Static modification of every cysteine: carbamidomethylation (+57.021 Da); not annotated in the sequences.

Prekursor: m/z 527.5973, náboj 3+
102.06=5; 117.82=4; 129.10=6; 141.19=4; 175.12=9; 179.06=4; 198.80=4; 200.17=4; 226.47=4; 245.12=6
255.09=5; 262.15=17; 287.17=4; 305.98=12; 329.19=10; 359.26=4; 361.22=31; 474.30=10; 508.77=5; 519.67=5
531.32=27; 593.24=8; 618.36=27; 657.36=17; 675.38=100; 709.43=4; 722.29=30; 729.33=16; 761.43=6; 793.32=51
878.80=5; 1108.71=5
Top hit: KMM[Oxidation]ADEALGSGLVSR [toss-up, 50%]; KM[Oxidation]MADEALGSGLVSR [toss-up, 45%]
The site of the modification is ambiguous.
Protein match: Delta(3,5)-Delta(2,4)-dienoyl-CoA isomerase, mitochondrial (ECH1, Q13011)
Annotated peaks (best match): imm. E at 102.06, y1 at 175.12, y2-17 at 245.12, y2 at 262.15, y7-18(2+) at 329.19, y3 at 361.22, y4 at 474.30, y5 at 531.32, b5 at 593.24, y6 at 618.36, y7-18 at 657.36, y7 at 675.38, b6 at 722.29, b7-64 at 729.33, b7 at 793.32

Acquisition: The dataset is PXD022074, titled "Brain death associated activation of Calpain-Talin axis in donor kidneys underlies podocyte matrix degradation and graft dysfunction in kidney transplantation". Source organism: Homo sapiens. Conditions of this sample: run type: fraction series; material: kidney cortex biopsy, pooled; fraction: gel slice 17. Enzyme: trypsin. Spectra from Q Exactive HF.